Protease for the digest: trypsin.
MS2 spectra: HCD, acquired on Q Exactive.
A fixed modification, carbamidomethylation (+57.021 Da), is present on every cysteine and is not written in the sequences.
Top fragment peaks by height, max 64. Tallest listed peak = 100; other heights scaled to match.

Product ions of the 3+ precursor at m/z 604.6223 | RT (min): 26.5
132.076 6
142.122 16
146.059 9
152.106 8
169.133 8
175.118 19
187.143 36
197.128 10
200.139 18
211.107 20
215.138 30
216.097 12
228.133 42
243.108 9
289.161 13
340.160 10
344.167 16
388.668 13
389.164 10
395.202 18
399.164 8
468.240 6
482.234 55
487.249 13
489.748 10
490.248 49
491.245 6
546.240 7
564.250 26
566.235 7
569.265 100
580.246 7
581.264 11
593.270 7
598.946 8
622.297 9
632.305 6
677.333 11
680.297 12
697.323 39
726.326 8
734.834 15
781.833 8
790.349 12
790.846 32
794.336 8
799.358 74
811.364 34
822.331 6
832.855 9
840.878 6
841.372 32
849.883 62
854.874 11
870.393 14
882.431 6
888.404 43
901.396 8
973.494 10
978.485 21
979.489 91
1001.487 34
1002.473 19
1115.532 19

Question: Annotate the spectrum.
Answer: y1 (175.12), y3 (395.20), y4 (482.23), y5 (569.27), y6 (697.32), y7 (811.36), y13 2+ (734.83), y14 2+ (799.36), y15 2+ (849.88), b2 (215.14), b8 (888.40), b9 (1001.49), b10 (1115.53), b11 2+ (622.30), y6-NH3 (680.30), y6-H2O 2+ (340.16), y7-NH3 (794.34), y13-NH3 2+ (726.33), y14-H2O 2+ (790.35), y14-NH3 2+ (790.85), y15-H2O 2+ (840.88), y15-NH3 2+ (841.37), b2-H2O (197.13), b8-H2O (870.39), a2 (187.14), a9 (973.49), parent-NH3 3+ (598.95), internal LN-CO (200.14), internal QS (216.10), internal LN (228.13), internal NQ (243.11)

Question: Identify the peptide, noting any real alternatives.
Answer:
* LTEERDGSLNQSSGYR [99%]

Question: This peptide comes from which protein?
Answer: Tyrosine-protein kinase Fyn (FYN, P06241), residues 14 to 29.

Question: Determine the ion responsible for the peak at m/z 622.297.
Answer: Ion b11 2+ is the peak at m/z 622.297: the first 11 residues (LTEERDGSLNQ), charge 2+.